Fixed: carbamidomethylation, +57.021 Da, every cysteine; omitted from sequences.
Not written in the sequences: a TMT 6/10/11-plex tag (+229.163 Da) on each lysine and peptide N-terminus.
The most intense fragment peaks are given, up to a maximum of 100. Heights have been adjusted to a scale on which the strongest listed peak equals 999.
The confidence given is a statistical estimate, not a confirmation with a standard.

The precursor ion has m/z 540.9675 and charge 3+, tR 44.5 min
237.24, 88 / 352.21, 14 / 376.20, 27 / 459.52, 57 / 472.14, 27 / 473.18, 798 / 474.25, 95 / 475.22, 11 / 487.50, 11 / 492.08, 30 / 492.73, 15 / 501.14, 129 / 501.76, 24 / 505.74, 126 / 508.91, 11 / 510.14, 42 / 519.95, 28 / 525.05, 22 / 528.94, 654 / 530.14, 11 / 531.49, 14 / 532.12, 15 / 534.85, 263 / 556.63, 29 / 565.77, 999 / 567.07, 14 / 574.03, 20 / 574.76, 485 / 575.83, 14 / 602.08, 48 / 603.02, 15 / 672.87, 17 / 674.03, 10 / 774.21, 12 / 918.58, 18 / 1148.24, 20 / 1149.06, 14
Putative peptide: VDTGATGSTEPK
Confidence: high
Modified residues: only the fixed ones
Elemental formula: C63[13C]8H119N15[15N]2O25
Monoisotopic mass: 1619.8772 Da
Matched intensity: 71%
Cleavages seen: 4 of 11
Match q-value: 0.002
Protein match: G protein-regulated inducer of neurite outgrowth 1 (Gprin1, Q3UNH4)
Neutral mass: 1619.881 Da
Stretches of unproven order: V1-T6, G7-S8, T9-E10
Fragment matches:
y2(2+): 237.24
y1: 376.20
b8(2+): 459.52
y2: 473.18
y2 13C: 474.25
b9-H2O(2+) or y8-H2O(2+): 501.14
prec-H2O(3+): 534.85
b10-H2O(2+): 565.77
b10(2+): 574.76
b6: 774.21
b10: 1148.24
b10 13C: 1149.06

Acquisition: The sample was obtained from Mus musculus. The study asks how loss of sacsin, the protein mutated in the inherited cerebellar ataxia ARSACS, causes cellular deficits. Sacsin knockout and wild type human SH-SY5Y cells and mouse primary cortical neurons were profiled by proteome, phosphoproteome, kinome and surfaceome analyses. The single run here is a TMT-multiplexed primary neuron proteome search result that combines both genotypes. Digestion enzyme: trypsin. Ions fragmented via CID. Low-resolution MS/MS; allow 0.5 m/z on fragment masses.